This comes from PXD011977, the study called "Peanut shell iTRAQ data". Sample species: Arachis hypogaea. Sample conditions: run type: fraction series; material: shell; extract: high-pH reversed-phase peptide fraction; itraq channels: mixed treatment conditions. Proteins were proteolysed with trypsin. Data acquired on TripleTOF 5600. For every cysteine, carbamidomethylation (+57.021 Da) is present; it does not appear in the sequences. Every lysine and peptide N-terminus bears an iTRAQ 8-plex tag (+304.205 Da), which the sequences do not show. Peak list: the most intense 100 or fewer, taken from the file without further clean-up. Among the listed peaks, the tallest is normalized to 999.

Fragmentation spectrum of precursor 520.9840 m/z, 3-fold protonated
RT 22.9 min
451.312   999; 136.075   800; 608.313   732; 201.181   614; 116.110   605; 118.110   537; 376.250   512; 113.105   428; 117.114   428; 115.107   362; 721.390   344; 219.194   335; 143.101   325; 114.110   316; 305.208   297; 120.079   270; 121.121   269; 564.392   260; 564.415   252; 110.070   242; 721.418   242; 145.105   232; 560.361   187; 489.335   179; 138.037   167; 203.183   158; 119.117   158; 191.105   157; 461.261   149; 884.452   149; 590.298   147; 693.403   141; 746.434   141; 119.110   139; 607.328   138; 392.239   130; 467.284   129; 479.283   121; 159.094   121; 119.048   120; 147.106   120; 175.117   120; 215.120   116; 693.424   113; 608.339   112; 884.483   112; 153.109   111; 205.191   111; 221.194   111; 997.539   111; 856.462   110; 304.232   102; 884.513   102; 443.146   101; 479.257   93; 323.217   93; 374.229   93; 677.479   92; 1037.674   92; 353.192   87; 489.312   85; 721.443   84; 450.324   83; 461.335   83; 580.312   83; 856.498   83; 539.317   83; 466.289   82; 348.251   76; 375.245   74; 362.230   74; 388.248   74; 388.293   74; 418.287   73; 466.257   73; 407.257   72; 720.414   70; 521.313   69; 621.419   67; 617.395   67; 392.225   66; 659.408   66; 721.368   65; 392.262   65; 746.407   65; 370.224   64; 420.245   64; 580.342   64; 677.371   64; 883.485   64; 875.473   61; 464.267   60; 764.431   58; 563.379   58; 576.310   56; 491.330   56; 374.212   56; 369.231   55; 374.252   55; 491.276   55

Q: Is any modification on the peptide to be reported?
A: Nope.

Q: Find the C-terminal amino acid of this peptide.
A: K (lysine).

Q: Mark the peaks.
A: 451.312 y1, 564.392 y2, 677.479 y3, 392.239 b1, 608.313 b3, 721.390 b4, 884.452 b5, 997.539 b6, 461.261 b2-H2O, 590.298 b3-H2O, 580.312 a3, 693.403 a4, 856.462 a5, 136.075 Y immonium, 305.208 cleaved tag, 113.105 reporter ion, 114.110 reporter ion, 115.107 reporter ion, 116.110 reporter ion, 117.114 reporter ion, 118.110 reporter ion, 119.110 reporter ion, 119.117 reporter ion, 121.121 reporter ion

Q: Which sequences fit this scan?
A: SSELYILK
Assignment confidence: confident, 99%
Lower-ranked matches: n/a

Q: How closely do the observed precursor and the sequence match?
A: The calculated m/z comes out at 520.9867, for an error of -5.3 ppm.

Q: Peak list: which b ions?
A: b1, b3, b4, b5 and b6.

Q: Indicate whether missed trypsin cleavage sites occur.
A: Zero missed sites.

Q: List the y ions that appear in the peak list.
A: y1, y2 and y3.